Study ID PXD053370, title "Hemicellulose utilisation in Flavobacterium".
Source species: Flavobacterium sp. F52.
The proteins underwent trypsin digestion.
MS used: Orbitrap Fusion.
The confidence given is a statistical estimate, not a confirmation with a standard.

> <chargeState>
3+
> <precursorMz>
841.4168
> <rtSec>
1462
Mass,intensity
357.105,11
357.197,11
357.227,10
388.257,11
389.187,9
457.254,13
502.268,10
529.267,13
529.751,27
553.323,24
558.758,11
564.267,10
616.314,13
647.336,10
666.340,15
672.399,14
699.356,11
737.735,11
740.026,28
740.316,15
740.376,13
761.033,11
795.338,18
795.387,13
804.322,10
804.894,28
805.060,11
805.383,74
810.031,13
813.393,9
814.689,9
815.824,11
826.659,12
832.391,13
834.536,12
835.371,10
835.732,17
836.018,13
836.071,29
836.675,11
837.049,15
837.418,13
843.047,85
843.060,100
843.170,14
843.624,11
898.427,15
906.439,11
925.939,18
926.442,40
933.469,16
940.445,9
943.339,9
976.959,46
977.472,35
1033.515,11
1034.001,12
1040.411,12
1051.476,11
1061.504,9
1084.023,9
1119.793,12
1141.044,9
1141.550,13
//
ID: LQNTITGWPGGKPN[+0.9840]AEDANRPER (weak); else LQNTITGWPGGKPNAEDAN[+0.9840]RPER (weak)
Positional isomers that this scan does not fully resolve.
Measured neutral mass: 2521.229 Da
Labelled peaks (best match):
976.959 → y18++
926.442 → b18++
836.071 → prec-NH3+++ isotope
804.894 → y15++
835.732 → prec-NH3+++
1141.550 → y21++ isotope
761.033 → y21+++
699.356 → y12++
1033.515 → y19++
1061.504 → b20++
1084.023 → y20++
1141.044 → y21++